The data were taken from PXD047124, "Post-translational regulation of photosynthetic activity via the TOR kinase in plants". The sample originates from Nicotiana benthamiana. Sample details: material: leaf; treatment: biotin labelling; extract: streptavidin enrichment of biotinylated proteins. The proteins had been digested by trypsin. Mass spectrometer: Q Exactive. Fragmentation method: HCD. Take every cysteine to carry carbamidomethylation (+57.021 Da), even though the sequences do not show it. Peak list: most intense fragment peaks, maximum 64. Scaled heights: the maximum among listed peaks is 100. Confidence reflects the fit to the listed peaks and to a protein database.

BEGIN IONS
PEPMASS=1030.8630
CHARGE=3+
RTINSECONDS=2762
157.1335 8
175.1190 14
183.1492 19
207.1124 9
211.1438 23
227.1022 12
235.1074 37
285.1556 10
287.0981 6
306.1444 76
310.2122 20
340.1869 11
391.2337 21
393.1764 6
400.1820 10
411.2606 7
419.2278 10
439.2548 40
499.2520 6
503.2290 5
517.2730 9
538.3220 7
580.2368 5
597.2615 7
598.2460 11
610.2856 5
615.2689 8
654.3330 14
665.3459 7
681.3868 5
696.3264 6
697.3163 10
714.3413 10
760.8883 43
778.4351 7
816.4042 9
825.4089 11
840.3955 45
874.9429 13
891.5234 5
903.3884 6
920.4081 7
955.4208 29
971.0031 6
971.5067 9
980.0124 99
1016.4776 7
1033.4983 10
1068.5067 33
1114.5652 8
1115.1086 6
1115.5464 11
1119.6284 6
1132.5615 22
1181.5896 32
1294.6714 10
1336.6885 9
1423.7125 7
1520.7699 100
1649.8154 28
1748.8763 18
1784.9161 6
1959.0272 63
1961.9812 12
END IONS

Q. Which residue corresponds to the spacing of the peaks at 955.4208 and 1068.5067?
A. Between the peaks lies a gap of 113.0859, matching leucine or isoleucine (L/I), for which the residue mass is 113.0841.

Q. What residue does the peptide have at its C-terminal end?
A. R, arginine.

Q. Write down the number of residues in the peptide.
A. Residue count: 28.

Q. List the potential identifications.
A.
#1 YAAISQDNGLVPIVEPEILLDGEHNIDR 99%

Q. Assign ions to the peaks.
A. y13 = 1520.77, y17++ = 980.01, b3 = 306.14, y17 = 1959.03, y7 = 840.40, y13++ = 760.89, int PIVE = 439.25, b2 = 235.11, y9 = 1068.51, y10 = 1181.59, y8 = 955.42, y14 = 1649.82, int PI = 211.14, b11 = 1132.56, a4 = 391.23, int LVP = 310.21, int PI-CO = 183.15, y15 = 1748.88, y5 = 654.33, y1 = 175.12, y15++ = 874.94, int EP = 227.10, y14++ = 825.41, int PEI = 340.19, b4 = 419.23, b10 = 1033.50, int DNGL = 400.18, int NGL = 285.16, y11 = 1294.67, y24++ = 1336.69, a2 = 207.11, y4 = 517.27, y17-NH3++ = 971.51, y14-H2O++ = 816.40, b9 = 920.41, int PIVEPE = 665.35, y12 = 1423.71, b9-NH3 = 903.39, y17-H2O++ = 971.00, int DNG = 287.10

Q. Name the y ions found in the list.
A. y1, y4, y5, y7, y8, y9, y10, y11, y12, y13, y14, y15, y17 and y24.

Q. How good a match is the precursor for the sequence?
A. A theoretical m/z of 1030.8629 puts the error at +0.1 ppm.

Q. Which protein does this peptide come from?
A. Fructose-bisphosphate aldolase (LOC104213252, A0A1U7VGP0, Nicotiana sylvestris), residues 209 to 236; it is shared, with other genes numbering 4.

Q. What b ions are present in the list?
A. b2, b3, b4, b9, b10 and b11.